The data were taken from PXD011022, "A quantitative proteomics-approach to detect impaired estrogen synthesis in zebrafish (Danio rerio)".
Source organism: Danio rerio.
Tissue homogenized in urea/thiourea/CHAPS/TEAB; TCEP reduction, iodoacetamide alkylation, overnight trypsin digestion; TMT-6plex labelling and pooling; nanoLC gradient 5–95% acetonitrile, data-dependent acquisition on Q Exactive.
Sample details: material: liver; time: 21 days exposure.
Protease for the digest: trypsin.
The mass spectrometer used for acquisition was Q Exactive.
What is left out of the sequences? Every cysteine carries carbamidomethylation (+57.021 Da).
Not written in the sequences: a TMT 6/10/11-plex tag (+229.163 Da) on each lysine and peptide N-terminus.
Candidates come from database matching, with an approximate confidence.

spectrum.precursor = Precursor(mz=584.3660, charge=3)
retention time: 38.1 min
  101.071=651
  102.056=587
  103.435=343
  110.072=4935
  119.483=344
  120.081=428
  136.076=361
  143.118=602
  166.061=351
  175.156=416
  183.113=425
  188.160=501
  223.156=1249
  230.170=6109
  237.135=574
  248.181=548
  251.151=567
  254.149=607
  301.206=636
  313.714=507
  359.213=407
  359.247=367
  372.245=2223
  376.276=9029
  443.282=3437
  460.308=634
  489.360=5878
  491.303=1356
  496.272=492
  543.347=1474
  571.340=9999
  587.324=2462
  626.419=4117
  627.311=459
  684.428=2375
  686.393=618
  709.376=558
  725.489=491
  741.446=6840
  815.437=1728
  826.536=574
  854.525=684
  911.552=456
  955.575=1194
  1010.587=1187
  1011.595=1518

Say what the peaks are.
376.276,y1 +K
489.360,y2 +I
626.419,y3 +H
313.714,y3(2+)
725.489,y4 +V
301.206,b1 +A
372.245,b2 +A
443.282,b3 +A
571.340,b4 +Q
684.428,b5 +I
741.446,b6 +G
854.525,b7 +I
955.575,b8 +T
359.247,y1-NH3
543.347,a4
826.536,a7
223.156,int HI-CO
237.135,int VH
251.151,int HI
101.071,Q immonium
110.072,H immonium
230.170,tag ion

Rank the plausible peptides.
1. AAAQIGITAVHIK, 0.99

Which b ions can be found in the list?
b1, b2, b3, b4, b5, b6, b7 and b8.

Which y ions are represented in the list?
y1, y2, y3 and y4.

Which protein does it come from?
C-1-tetrahydrofolate synthase, cytoplasmic (mthfd1b, Q7ZVV5), residues 58 to 70.